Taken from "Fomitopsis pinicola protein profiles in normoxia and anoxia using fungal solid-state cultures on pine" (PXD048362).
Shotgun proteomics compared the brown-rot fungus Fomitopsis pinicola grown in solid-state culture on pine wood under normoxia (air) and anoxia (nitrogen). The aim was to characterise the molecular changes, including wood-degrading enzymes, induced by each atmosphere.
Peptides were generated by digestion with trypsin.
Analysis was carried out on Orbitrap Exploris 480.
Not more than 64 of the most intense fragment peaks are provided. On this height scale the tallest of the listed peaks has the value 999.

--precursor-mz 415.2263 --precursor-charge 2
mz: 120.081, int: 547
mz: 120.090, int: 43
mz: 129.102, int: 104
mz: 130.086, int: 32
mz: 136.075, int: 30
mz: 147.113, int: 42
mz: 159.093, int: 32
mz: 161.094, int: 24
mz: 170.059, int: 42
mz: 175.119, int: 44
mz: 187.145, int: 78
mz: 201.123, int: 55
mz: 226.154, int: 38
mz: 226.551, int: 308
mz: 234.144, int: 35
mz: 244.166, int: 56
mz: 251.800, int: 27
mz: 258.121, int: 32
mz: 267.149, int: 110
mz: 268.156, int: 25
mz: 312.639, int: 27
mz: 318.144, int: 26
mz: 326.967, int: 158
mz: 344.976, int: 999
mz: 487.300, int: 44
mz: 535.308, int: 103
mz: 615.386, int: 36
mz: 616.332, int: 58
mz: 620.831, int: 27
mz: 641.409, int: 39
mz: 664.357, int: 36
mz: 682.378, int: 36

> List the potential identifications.
- FFTSLSK, 90%

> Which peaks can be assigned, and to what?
[(120.081, "imm F"), (129.102, "y1-H2O"), (130.086, "y1-NH3"), (147.113, "y1"), (234.144, "y2"), (267.149, "a2"), (268.156, "y5²⁺"), (535.308, "y5"), (682.378, "y6")]

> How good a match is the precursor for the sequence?
m/z calculated: 415.2264. Resulting error: -0.1 ppm.

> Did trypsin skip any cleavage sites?
Zero missed sites.